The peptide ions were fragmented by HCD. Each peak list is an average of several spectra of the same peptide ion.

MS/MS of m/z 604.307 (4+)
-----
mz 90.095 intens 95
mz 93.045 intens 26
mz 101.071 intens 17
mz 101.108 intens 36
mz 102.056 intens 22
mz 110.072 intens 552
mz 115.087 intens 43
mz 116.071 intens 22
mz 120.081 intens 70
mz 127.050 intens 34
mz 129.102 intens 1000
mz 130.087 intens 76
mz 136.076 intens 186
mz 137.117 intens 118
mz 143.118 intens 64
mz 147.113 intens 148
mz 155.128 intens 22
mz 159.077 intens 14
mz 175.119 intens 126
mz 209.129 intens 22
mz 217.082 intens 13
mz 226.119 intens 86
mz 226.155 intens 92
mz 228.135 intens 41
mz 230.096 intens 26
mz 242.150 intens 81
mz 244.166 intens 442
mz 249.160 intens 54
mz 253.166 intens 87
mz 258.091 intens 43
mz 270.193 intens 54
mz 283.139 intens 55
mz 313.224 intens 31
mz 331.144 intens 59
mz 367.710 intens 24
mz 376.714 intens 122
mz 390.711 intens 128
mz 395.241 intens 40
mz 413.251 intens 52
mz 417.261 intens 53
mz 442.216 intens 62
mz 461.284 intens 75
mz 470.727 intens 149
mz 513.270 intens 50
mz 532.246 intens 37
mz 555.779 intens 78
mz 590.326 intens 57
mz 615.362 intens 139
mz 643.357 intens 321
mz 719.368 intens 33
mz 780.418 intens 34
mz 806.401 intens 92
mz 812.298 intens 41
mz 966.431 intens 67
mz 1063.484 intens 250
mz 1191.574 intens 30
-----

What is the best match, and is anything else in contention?
IRFPEHCGIGIKPC[Carbamidomethyl]SEEGTKR
How sure: 99%

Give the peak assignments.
[(175.12, "y1 +R"), (461.28, "y4 +GTK"), (590.33, "y5 +E"), (719.37, "y6 +E"), (806.40, "y7 +S"), (966.43, "y8 +C[Carbamidomethyl]"), (1063.48, "y9 +P"), (532.25, "y9(2+)"), (1191.57, "y10 +K"), (270.19, "b2 +IR"), (417.26, "b3 +F"), (643.36, "b5 +PE"), (780.42, "b6 +H"), (390.71, "b6(2+)"), (442.22, "b7(2+) +C"), (470.73, "b8(2+) +G"), (555.78, "b10(2+) +IG"), (253.17, "b2-17"), (615.36, "a5"), (159.08, "int(GT)"), (217.08, "int(SE)"), (226.16, "int(KP)"), (228.14, "int(GIG)"), (230.10, "int(PC[Carbamidomethyl]-28)"), (258.09, "int(PC[Carbamidomethyl])"), (331.14, "int(CGIG)"), (101.11, "immonium K"), (102.06, "immonium E"), (110.07, "immonium H"), (120.08, "immonium F")]

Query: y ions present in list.
y1, y4, y5, y6, y7, y8, y9 and y10.

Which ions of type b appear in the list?
b2, b3, b5, b6, b7, b8 and b10.

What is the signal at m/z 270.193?
The signal at m/z 270.193 is annotated b2: the first 2 residues (IR), charge 1+.

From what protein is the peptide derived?
Isocitrate dehydrogenase [NADP] (icd, P08200), residues 188 to 208.